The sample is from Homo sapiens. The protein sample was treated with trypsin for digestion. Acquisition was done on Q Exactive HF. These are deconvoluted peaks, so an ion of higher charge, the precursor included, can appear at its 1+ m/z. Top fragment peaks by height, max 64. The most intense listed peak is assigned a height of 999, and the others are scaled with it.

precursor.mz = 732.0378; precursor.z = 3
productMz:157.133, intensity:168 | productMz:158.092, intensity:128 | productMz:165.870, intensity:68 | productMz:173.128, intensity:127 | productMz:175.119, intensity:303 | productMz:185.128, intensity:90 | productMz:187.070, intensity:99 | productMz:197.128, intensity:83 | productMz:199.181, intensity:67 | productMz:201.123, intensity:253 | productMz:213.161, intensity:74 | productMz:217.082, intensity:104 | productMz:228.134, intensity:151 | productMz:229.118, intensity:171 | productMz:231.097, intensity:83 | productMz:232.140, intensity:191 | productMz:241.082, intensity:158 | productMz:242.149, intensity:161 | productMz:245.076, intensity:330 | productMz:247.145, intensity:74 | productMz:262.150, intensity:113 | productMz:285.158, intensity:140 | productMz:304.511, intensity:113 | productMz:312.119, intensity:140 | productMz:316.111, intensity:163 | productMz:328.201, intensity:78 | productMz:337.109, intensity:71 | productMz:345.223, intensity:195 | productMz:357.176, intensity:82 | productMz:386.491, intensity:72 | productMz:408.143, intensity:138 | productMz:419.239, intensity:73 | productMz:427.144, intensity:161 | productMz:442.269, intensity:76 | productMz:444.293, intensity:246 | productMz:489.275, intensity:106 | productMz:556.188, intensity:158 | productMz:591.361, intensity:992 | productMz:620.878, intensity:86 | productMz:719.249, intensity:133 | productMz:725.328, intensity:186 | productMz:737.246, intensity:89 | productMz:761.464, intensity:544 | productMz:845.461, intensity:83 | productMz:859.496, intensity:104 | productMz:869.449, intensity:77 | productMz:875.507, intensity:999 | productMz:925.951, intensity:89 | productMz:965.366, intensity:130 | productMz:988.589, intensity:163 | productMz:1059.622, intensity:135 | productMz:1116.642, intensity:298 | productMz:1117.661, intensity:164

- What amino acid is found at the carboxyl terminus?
  Arginine, i.e. R.

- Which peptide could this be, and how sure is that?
  EEADEYIDIGALNGIFVLGR (confidence 99%)

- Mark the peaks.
  175.119 = y(1)+, 232.140 = y(2)+, 345.223 = y(3)+, 444.293 = y(4)+, 591.361 = y(5)+, 761.464 = y(7)+, 875.507 = y(8)+, 988.589 = y(9)+, 1059.622 = y(10)+, 1116.642 = y(11)+, 965.366 = b(8)+, 158.092 = y(1)-NH3+, 328.201 = y(3)-NH3+, 241.082 = b(2)-H2O+, 312.119 = b(3)-H2O+, 427.144 = b(4)-H2O+, 556.188 = b(5)-H2O+, 719.249 = b(6)-H2O+, 231.097 = a(2)+, 157.133 = AL-CO internal, 185.128 = AL internal, 187.070 = AD internal, 201.123 = ID-CO internal, 213.161 = VL internal, 217.082 = DE-CO internal, 228.134 = LN internal, 229.118 = ID internal, 242.149 = IGA internal, 245.076 = DE internal, 247.145 = FV internal, 316.111 = EAD internal, 357.176 = DIGA internal